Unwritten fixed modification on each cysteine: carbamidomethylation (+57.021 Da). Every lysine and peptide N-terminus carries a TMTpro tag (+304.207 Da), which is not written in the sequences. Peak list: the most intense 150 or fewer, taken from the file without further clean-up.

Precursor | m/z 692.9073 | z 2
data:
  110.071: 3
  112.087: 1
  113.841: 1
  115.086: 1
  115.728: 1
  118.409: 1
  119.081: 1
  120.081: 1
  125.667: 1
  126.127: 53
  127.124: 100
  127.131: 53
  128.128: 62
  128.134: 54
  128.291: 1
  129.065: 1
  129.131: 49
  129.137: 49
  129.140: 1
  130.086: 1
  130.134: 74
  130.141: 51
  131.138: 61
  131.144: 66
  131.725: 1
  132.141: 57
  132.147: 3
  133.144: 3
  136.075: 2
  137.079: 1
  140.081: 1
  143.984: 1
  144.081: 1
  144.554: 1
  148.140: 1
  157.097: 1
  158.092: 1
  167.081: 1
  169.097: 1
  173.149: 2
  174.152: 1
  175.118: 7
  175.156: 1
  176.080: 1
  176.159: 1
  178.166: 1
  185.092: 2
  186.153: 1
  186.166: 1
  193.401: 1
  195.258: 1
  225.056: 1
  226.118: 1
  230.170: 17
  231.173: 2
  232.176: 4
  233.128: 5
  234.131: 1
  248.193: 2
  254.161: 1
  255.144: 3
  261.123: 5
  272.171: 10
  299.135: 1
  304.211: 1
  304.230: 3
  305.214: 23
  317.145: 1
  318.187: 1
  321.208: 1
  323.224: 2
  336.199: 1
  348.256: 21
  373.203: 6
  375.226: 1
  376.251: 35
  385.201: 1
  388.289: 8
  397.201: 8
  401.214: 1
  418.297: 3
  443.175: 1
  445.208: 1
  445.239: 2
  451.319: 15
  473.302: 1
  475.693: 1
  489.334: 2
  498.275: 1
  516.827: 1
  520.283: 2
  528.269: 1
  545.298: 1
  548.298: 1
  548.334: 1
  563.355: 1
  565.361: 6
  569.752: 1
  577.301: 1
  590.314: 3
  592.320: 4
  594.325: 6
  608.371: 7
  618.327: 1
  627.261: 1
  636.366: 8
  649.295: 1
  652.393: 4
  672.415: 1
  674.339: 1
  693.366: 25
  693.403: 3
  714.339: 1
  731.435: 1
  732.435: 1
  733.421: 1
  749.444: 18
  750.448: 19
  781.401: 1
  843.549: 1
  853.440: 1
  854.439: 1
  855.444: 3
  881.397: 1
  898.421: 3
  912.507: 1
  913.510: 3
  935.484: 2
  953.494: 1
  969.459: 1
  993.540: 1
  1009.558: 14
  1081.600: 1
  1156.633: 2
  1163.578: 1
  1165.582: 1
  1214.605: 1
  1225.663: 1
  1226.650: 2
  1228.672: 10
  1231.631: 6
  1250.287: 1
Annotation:
| m/z | ion |
|---|---|
| 451.319 | y1 +K |
| 565.361 | y2 +N |
| 652.393 | y3 +S |
| 749.444 | y4 +P |
| 375.226 | y4²⁺ |
| 912.507 | y5 +Y |
| 1009.558 | y6 +P |
| 376.251 | b1 +A |
| 473.302 | b2 +P |
| 636.366 | b3 +Y |
| 733.421 | b4 +P |
| 548.334 | y2-NH3 |
| 731.435 | y4-H2O |
| 348.256 | a1 |
| 608.371 | a3 |
| 299.135 | int PSN |
| 445.208 | int PYPS |
| 136.075 | immonium Y |
| 305.214 | whole tag |
| 126.127 | tag reporter |
| 127.124 | tag reporter |
| 127.131 | tag reporter |
| 128.128 | tag reporter |
| 128.134 | tag reporter |
| 129.131 | tag reporter |
| 129.137 | tag reporter |
| 129.140 | tag reporter |
| 130.134 | tag reporter |
| 130.141 | tag reporter |
| 131.138 | tag reporter |
| 131.144 | tag reporter |
| 132.141 | tag reporter |
| 132.147 | tag reporter |
| 133.144 | tag reporter |
| 137.079 | immonium Y iso1 |
Suggested sequence: APYPSNK
Est. probability: 0.99
Competing matches: n/a
Modified residues: only the fixed ones
Molecular formula: C51[13C]14H103N11[15N]4O17
Monoisotopic mass: 1383.8007 Da
Precursor mass error: -0.5 ppm
Explained intensity: 78%
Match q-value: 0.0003
Protein: Villin-like protein (Vill, Q91YD6)
Position in protein: 595-601
Observed mass: 1383.800 Da
Probable co-eluting peptide: LAPSPSEEPR, charge 2, m/z 693.88; its peaks: y1 175.118, y2 272.171, y3 401.214, b2 489.334, y6 714.339, y8 898.421, y9 969.459

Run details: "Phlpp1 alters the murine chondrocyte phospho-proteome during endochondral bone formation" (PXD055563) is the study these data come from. Sample source (organism): Mus musculus. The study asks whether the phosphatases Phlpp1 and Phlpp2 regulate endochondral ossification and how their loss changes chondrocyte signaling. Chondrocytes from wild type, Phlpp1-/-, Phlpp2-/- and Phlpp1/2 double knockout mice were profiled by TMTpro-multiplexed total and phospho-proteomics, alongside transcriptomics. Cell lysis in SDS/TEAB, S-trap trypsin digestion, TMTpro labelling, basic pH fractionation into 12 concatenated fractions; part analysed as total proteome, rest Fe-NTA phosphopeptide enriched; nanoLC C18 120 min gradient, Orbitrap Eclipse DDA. Sample conditions: material: chondrocytes; extract: total protein (unenriched); fraction: 10. Protease for the digest: trypsin.